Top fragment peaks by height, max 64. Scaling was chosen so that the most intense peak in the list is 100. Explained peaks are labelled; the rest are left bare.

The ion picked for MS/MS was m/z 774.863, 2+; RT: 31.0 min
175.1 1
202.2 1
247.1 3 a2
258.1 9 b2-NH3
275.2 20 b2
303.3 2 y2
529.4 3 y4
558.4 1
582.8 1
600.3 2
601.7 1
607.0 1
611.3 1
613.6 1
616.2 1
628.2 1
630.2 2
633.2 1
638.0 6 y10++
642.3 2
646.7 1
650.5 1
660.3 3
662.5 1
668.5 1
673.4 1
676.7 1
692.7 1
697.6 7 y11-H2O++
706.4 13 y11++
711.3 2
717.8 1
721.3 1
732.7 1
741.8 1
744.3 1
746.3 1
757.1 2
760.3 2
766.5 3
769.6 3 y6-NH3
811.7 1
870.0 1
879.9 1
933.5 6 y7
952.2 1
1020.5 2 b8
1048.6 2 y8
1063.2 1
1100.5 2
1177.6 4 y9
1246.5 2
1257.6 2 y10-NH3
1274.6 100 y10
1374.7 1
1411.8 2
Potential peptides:
* HHPEDFQEPEKR	99%
Formula: C67H97N21O22; Calculated monoisotopic mass: 1547.7117 Da; Matched intensity: 76%; Bond coverage: 7 of 11; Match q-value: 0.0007; Measured neutral mass: 1547.711 Da; Order taken from the database: F6-E8, P9-E10, K11-R12

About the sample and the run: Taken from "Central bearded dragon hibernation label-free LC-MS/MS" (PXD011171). The sample under study is from Pogona vitticeps. Tissue homogenized in RIPA buffer with protease inhibitors, trypsin digestion, nanoLC C18 60 min gradient, Orbitrap Fusion Lumos positive DDA, HCD with ion-trap MS2, label-free quantification, Mascot search. Proteolysis was carried out with trypsin. Measured on Orbitrap Fusion Lumos. Fragment tolerance: 0.5 m/z.